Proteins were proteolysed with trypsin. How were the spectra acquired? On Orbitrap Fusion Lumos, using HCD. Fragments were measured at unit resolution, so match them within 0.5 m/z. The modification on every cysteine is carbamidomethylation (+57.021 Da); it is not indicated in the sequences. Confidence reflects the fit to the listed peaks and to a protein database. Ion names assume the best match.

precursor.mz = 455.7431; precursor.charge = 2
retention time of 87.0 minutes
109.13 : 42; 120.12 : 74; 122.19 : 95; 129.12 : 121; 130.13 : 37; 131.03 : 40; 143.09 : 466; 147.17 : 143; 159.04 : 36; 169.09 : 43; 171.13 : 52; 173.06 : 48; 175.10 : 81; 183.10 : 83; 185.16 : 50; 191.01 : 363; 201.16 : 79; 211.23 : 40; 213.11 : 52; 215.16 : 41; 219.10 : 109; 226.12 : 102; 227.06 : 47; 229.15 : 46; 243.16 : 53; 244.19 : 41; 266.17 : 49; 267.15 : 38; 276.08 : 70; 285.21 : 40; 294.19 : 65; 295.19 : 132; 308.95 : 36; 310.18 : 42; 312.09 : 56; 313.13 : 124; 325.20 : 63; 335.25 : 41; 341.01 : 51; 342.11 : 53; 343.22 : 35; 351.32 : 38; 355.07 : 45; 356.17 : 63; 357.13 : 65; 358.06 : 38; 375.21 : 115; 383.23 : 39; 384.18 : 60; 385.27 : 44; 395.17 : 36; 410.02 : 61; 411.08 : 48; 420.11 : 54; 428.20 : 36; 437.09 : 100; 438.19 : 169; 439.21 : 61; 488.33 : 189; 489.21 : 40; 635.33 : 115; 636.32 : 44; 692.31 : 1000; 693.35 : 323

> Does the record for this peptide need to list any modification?
No reportable modification.

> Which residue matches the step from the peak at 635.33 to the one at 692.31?
The gap equals 56.98 and corresponds to glycine (G), which has a residue mass of 57.02.

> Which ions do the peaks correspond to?
175.10: y1, 375.21: y3, 488.33: y4, 635.33: y5, 692.31: y6, 219.10: b2, 276.08: b3, 191.01: a2, 395.17: a4, 120.12: imm(F), 489.21: y4 isotope, 636.32: y5 isotope, 693.35: y6 isotope

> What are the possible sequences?
- SMGFLSIR (almost certain, 98%)